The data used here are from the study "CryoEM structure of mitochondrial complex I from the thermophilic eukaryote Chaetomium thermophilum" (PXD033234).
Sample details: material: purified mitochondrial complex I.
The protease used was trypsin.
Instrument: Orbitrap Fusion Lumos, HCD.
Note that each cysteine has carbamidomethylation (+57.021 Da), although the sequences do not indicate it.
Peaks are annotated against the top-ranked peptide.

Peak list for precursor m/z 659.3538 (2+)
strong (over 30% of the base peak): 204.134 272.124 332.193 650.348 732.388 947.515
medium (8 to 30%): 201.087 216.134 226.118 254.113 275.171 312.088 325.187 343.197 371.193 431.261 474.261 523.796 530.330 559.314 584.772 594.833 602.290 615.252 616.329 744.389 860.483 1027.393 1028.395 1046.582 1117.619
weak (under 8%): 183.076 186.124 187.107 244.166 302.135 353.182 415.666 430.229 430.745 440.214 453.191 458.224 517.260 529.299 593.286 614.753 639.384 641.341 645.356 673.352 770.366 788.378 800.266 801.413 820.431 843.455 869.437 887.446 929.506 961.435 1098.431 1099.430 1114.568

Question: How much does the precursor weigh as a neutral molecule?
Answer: (m/z − 1.00728) × 2 = 1316.693 Da.

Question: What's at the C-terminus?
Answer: Lysine, symbol K.

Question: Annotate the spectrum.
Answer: 204.13 = y2 | 275.17 = y3 | 332.19 = y4 | 431.26 = y5 | 530.33 = y6 | 645.36 = y7 | 732.39 = y8 | 860.48 = y9 | 430.75 = y9²⁺ | 947.52 = y10 | 474.26 = y10²⁺ | 1046.58 = y11 | 523.80 = y11²⁺ | 1117.62 = y12 | 559.31 = y12²⁺ | 594.83 = y13²⁺ | 201.09 = b2 | 272.12 = b3 | 371.19 = b4 | 458.22 = b5 | 673.35 = b7 | 788.38 = b8 | 887.45 = b9 | 1114.57 = b12 | 186.12 = y2-H2O | 187.11 = y2-NH3 | 843.46 = y9-NH3 | 929.51 = y10-H2O | 183.08 = b2-H2O | 254.11 = b3-H2O | 353.18 = b4-H2O | 440.21 = b5-H2O | 770.37 = b8-H2O | 869.44 = b9-H2O | 343.20 = a4 | 430.23 = a5 | 650.35 = precursor-H2O²⁺ | 216.13 = int. SK | 302.14 = int. SDV

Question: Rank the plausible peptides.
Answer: EAAVSKSDVVGAGK
Posterior probability: 99%

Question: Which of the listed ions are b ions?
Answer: b2, b3, b4, b5, b7, b8, b9 and b12.